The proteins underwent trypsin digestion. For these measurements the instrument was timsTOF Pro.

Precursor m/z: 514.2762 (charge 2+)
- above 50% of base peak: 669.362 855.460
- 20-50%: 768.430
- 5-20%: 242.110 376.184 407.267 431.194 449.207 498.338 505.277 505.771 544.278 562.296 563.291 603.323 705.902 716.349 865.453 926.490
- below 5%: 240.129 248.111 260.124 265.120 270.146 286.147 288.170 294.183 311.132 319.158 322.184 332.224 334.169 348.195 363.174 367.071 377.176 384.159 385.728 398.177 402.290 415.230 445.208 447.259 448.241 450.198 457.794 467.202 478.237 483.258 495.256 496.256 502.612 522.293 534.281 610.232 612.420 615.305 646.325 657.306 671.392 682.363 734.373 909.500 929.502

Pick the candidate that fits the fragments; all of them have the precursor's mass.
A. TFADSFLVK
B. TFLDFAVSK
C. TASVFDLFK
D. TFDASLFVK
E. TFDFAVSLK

Choice C, TASVFDLFK. Matched b and y ions by option: 1 for A, 1 for B, 9 for C, 1 for D and 1 for E.

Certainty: near certain
Annotated peaks:
m/z 855.460: y7
m/z 669.362: y5
m/z 768.430: y6
m/z 449.207: internal SVFD
m/z 926.490: y8
m/z 407.267: y3
m/z 505.277: precursor-18^2
m/z 242.110: b3-18
m/z 376.184: internal FDL
m/z 716.349: b7-18
m/z 505.771: precursor-17^2
m/z 260.124: b3
m/z 294.183: y2
m/z 734.373: b7
m/z 522.293: y4